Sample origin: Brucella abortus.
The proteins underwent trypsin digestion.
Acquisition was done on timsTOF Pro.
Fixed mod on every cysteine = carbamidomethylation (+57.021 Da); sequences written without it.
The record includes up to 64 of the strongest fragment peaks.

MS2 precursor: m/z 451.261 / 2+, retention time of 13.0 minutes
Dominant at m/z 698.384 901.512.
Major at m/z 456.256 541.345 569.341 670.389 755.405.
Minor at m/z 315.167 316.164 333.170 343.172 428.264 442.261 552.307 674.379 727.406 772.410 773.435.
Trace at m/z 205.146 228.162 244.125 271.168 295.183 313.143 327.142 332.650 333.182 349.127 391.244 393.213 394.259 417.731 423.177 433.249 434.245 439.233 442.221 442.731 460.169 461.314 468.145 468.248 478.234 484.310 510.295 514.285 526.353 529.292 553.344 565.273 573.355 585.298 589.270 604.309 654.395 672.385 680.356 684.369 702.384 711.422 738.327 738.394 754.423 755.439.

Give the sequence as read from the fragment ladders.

The 2+ precursor at m/z 451.261 corresponds to a neutral mass of 900.507 Da.

b ladder from the N-terminus, baseline proton = 1.007:
b(n) 343.172: +342.165 = a gap, perhaps R + W
b(n) 456.256: +113.084 = L/I
b(n) 569.341: +113.085 = L/I
b(n) 698.384: +129.043 = E
b(n) 755.405: +57.021 = G
From the last b ion to the whole peptide (MH+, less water): 128.10 = K

Partial sequence: {342.165}LLEGK. Mass does not tell L from I, so L stands for either.

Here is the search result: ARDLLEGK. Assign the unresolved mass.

ARD weighs 342.165, for the gap of 342.165.
Whole peptide: calculated 900.503 Da, measured 900.507.

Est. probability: 0.99
Identified fragments: 271.168 y5-H2O++; 315.167 y3-H2O; 333.182 y3; 343.172 b3; 428.264 a4; 439.233 b4-NH3; 456.256 b4; 541.345 a5; 552.307 b5-NH3; 569.341 b5; 670.389 a6; 674.379 y6; 698.384 b6; 727.406 a7; 755.405 b7; 901.512 p